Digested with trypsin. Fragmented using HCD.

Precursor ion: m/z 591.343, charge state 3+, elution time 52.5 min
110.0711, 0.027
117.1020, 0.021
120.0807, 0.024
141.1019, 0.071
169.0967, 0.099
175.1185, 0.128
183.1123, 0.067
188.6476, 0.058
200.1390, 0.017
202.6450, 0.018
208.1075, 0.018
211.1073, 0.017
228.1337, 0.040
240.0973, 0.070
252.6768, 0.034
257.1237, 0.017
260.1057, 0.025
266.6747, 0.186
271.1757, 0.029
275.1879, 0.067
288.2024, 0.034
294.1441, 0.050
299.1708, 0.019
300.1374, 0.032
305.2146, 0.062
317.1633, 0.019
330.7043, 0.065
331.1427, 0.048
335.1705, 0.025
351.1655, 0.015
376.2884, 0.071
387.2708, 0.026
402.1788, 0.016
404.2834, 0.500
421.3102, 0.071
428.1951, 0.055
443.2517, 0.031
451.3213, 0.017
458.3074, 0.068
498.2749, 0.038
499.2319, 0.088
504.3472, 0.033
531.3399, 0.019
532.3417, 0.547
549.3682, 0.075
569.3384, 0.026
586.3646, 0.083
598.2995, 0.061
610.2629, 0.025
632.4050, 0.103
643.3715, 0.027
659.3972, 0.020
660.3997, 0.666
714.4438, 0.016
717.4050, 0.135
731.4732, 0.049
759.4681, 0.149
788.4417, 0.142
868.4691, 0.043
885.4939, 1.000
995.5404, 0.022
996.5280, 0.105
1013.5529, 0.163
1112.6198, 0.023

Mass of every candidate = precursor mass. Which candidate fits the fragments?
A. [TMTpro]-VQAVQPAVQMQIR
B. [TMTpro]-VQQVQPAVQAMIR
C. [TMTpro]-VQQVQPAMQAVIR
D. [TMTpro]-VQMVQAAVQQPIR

Candidate C, [TMTpro]-VQQVQPAMQAVIR. b and y ions with a match: 4 for A, 12 for B, 15 for C and 4 for D.

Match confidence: 99%
Explained peaks:
885.4939  y8+
660.3997  b3+
532.3417  b2+
404.2834  b1+
1013.5529  y9+
759.4681  b4+
788.4417  y7+
717.4050  y6+
175.1185  y1+
996.5280  y9-NH3+
632.4050  a3+
169.0967  internal-PA
499.2319  internal-PAMQA
586.3646  y5+
141.1019  internal-PA-CO
376.2884  a1+
458.3074  y4+
305.2146  tag ion
598.2995  internal-PAMQAV
428.1951  internal-QPAM
731.4732  a4+
331.1427  internal-AMQ
868.4691  y8-NH3+
228.1337  internal-QV
288.2024  y2+
504.3472  a2+
300.1374  internal-PAM
443.2517  y8++
271.1757  y2-NH3+
643.3715  b3-NH3+
387.2708  y3+
569.3384  y5-NH3+
260.1057  internal-MQ
1112.6198  y10+
299.1708  internal-QAV
200.1390  internal-QV-CO
257.1237  internal-QQ
402.1788  internal-AMQA